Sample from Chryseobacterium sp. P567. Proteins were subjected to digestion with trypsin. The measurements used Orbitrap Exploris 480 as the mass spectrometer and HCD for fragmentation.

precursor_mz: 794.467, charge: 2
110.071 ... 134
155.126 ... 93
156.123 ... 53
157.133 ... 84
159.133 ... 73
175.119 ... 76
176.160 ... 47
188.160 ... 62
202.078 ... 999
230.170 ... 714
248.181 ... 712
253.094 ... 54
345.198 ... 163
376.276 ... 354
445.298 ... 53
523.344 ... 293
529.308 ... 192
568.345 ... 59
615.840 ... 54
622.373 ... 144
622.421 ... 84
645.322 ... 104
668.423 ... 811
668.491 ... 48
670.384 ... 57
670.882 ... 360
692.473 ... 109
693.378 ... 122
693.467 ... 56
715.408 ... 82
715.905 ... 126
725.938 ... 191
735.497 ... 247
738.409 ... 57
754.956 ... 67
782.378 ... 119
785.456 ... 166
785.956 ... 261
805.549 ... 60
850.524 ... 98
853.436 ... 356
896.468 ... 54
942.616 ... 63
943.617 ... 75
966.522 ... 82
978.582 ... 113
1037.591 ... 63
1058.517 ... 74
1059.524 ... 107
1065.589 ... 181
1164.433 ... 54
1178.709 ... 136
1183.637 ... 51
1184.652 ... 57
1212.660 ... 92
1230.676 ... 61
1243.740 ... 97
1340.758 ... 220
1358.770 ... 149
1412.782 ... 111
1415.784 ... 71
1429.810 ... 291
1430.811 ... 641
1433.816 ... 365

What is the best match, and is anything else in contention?
HDK[TMT6plex]QDLVFK[TMT6plex], probability 99%

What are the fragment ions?
| m/z | ion |
|---|---|
| 668.423 | y7++ |
| 230.170 | intact tag |
| 853.436 | b5 |
| 376.276 | y1 |
| 523.344 | y2 |
| 785.956 | p-NH3++ |
| 735.497 | y4 |
| 725.938 | y8++ |
| 1065.589 | b7 |
| 785.456 | p-H2O++ |
| 110.071 | imm(H) |
| 978.582 | y6 |
| 850.524 | y5 |
| 1212.660 | b8 |
| 966.522 | b6 |
| 1037.591 | a7 |
| 738.409 | b4 |
| 253.094 | b2 |

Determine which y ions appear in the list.
y1, y2, y4, y5, y6, y7 and y8.

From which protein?
Protein translocase subunit SecA (secA, A0A411DSH7, Chryseobacterium indologenes), residues 603 to 611.